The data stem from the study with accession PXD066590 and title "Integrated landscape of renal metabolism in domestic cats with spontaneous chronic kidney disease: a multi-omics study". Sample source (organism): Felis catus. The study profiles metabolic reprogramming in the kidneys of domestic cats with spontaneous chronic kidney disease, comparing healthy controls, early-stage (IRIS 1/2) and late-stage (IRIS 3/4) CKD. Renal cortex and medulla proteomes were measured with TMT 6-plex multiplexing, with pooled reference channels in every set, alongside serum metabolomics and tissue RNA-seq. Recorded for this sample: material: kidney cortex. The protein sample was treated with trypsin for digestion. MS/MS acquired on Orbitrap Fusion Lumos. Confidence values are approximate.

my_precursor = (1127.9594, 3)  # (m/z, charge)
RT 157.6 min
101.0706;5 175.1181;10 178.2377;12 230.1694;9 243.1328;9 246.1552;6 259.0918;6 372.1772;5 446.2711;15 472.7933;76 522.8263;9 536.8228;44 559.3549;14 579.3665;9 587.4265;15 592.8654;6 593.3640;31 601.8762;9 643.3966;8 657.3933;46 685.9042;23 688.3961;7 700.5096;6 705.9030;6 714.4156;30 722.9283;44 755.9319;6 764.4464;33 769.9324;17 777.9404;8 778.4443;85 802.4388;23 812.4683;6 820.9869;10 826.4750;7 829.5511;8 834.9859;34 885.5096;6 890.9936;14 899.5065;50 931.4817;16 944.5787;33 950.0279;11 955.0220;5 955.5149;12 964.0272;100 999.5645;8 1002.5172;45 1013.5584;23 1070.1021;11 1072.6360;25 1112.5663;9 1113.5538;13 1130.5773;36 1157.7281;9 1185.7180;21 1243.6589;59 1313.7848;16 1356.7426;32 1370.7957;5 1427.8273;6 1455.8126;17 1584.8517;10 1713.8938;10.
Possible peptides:
  (+229.16)-K(+229.16)LEDQLQGGQLEEVILQAENELSLAR, probability 0.99
Modified residues: a TMT 6/10/11-plex tag on the N-terminus and a TMT 6/10/11-plex tag on K1 | Calculated mass: 3380.8557 Da | Cleavages seen: 24 of 25 | From protein: NADH dehydrogenase [ubiquinone] 1 alpha subcomplex subunit 5 (NDUFA5, A0ABI7W182) | Neutral mass: 3380.856 Da | Order not shown by the fragments: S23-L24
Annotated peaks:
101.0706	Q immonium
175.1181	y1
230.1694	intact tag
243.1328	internal-LE
246.1552	y2
259.0918	internal-EE
372.1772	internal-LEE
446.2711	y4
472.7933	b4^2
536.8228	b5^2
559.3549	y5
587.4265	b1
593.3640	b6^2
657.3933	b7^2
685.9042	b8^2
688.3961	y6
700.5096	b2
705.9030	b9-17^2
714.4156	b9^2
769.9324	b10-17^2
778.4443	b10^2
802.4388	y7
826.4750	b11-17^2
829.5511	b3
834.9859	b11^2
890.9936	b12-17^2
899.5065	b12^2
931.4817	y8
944.5787	b4
955.0220	b13-18^2
955.5149	b13-17^2
964.0272	b13^2
1002.5172	y9
1013.5584	b14^2
1070.1021	b15^2
1072.6360	b5
1112.5663	y10-18
1113.5538	y10-17
1130.5773	y10
1157.7281	a6
1185.7180	b6
1243.6589	y11
1313.7848	b7
1356.7426	y12
1370.7957	b8
1427.8273	b9
1455.8126	y13
1584.8517	y14
1713.8938	y15